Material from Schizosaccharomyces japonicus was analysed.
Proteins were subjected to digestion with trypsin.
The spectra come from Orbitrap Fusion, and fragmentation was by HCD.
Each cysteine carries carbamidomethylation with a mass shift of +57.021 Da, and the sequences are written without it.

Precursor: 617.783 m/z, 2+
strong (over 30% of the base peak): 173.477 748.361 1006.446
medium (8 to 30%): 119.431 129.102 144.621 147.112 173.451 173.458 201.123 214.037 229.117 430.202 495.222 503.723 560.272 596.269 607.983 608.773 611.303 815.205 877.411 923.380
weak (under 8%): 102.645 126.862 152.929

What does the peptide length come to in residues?
Length: 10 residues.

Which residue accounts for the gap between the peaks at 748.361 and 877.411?
Gap: 129.050 | Match: glutamate (E) | Residue mass: 129.043

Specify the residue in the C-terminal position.
Lysine, written K.

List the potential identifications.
{"DLEEHDTTFK": "high"}

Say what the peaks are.
y8	1006.446
y6	748.361
y7	877.411
y9(2+)	560.272
a2	201.123
y5	611.303
precursor-H2O(2+)	608.773
y1-H2O	129.102
b2	229.117
y7-H2O(2+)	430.202
b8-H2O	923.380
y8(2+)	503.723
y1	147.112

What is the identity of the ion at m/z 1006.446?
Assignment for m/z 1006.446: y8, i.e. the last 8 residues (EEHDTTFK), charge 1+.

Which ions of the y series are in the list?
y1, y5, y6, y7, y8 and y9.